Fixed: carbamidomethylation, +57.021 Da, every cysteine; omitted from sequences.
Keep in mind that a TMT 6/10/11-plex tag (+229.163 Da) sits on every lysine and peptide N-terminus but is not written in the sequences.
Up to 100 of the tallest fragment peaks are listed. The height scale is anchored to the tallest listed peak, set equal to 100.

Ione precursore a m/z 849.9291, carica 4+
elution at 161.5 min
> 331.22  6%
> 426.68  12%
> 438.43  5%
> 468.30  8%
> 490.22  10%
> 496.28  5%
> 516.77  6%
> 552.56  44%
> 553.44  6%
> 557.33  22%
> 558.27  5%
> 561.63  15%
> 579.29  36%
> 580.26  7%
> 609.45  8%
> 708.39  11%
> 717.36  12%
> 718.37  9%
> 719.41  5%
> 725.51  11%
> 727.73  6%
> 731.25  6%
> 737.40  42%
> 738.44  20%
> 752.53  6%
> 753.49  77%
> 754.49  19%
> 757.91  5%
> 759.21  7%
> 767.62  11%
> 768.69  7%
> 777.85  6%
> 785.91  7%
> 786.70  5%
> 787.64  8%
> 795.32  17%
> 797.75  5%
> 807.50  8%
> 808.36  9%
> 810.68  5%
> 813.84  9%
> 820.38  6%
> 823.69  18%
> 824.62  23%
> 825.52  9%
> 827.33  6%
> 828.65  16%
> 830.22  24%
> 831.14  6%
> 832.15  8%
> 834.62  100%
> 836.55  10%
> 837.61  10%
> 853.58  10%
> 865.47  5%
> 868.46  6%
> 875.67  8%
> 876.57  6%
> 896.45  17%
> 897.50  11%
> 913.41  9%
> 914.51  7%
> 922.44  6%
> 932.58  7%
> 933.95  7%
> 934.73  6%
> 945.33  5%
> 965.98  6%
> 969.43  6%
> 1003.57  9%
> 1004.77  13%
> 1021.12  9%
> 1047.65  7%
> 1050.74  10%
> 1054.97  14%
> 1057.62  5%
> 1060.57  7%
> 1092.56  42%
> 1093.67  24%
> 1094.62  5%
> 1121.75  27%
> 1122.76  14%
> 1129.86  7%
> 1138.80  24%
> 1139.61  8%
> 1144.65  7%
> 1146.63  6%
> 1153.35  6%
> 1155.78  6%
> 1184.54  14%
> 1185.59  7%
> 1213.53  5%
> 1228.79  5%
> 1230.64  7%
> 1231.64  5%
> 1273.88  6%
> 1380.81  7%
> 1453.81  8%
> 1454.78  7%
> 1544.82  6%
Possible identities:
1. TPEPVVPTAPELQPSTSTDQPVTSEPTYQA, probability 0.90
Modified residues: only the fixed ones
Calculated monoisotopic mass: 3395.6823 Da
Mass error: +1.5 ppm
Share of listed intensity explained: 29%
From protein: Mediator of DNA damage checkpoint protein 1 (MDC1, Q14676)
Protein positions: 1239-1268
Organism: Homo sapiens
Termini: one end was not made by the enzyme
Order not fixed by the main ion series: P2-E3, P4-V5, V6-T8, P10-Q20, P21-V22, P26-A30
Peak labels: y5 at 579.29; y6 +E at 708.39; y7 +S at 795.32; y8 +T at 896.45; y10 +PV at 1092.56; b1 +T at 331.22; b3 +PE at 557.33; b5 +PV at 753.49; b8 +VPT at 1050.74; b9 +A at 1121.75; a5 at 725.51; b3 isotope at 558.27; y5 isotope at 580.26; b5 isotope at 754.49; y8 isotope at 897.50; y10 isotope at 1093.67; b9 isotope at 1122.76

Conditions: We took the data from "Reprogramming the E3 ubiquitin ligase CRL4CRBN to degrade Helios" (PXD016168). The biological material was derived from Homo sapiens. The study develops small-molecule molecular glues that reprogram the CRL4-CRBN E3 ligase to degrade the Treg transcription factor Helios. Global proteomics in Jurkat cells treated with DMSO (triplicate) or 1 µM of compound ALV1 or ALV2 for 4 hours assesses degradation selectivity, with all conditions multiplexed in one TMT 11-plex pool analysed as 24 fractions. Recorded for this sample: run type: fraction series; strain: Jurkat; material: cells; health: T-cell acute lymphoblastic leukemia cell line; time: 4 hours; tmt channels: vehicle (DMSO) x3, ALV1 1 µM, ALV2 1 µM; fraction: 24. Proteins were proteolysed with trypsin. MS instrument: Orbitrap Fusion Lumos | fragmentation: CID. Low-resolution MS/MS; allow 0.5 m/z on fragment masses.